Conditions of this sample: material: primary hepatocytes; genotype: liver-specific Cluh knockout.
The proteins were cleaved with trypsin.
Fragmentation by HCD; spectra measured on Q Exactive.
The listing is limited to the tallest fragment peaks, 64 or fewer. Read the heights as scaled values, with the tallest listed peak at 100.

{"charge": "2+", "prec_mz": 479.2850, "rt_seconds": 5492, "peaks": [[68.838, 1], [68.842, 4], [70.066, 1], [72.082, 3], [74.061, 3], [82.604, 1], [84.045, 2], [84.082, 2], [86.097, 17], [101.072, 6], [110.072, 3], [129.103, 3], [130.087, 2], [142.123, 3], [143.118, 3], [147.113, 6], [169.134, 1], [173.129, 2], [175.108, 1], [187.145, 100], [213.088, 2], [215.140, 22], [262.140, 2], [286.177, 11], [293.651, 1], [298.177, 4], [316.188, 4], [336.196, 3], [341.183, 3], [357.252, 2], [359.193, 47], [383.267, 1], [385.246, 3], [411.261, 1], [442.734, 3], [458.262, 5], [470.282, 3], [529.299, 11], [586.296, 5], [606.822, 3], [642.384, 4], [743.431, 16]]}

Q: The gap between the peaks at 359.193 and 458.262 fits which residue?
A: The two peaks differ by 99.069; this matches valine (V), residue mass 99.068.

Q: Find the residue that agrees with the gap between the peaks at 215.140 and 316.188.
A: A difference of 101.048 is observed; it matches threonine (T), residue mass 101.048.

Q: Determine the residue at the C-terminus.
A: That is lysine (K).

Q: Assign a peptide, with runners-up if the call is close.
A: TITIAVPDK (0.99)

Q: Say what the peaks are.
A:
147.113  y1
262.140  y2
359.193  y3
458.262  y4
529.299  y5
642.384  y6
743.431  y7
215.140  b2
316.188  b3
129.103  y1-H2O
130.087  y1-NH3
341.183  y3-H2O
298.177  b3-H2O
411.261  b4-H2O
74.061  a1
187.145  a2
470.282  precursor-H2O^2
213.088  internal PD
286.177  internal TIA
385.246  internal TIAV
70.066  immonium P
72.082  immonium V
84.082  immonium K-NH3
86.097  immonium L/I

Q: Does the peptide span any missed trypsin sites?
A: None present.

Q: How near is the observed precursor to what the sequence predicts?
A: From the calculated m/z, 479.2844, an error of +1.3 ppm follows.

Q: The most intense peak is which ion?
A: The peak at m/z 187.145 is the ion a2, which here means the first 2 residues (TI), charge 1+, minus CO.

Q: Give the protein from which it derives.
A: Lysosome-associated membrane glycoprotein 2 (Lamp2, P17047), residues 59 to 67.